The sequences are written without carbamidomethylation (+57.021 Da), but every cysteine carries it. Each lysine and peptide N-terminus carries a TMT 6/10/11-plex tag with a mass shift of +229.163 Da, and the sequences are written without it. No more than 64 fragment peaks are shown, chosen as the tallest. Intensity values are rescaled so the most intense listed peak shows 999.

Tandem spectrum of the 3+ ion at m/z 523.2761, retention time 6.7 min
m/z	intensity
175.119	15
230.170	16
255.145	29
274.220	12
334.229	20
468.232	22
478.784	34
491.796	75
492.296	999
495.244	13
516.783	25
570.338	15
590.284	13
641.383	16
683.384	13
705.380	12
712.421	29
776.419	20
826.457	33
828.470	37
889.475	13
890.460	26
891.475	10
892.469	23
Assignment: TTTTTATATEAGGR [60%]
Observed mass: 1566.806 Da
Marked peaks:
mz,ion
230.170,intact tag
175.119,y_1
889.475,b_7-18
590.284,y_6

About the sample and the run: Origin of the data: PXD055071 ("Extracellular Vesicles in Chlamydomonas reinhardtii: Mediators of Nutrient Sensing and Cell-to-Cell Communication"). The sample was taken from Chlamydomonas reinhardtii. Sample details: material: extracellular vesicles from culture medium. The peptides result from digestion with trypsin. Run on Orbitrap Fusion, fragmented with HCD.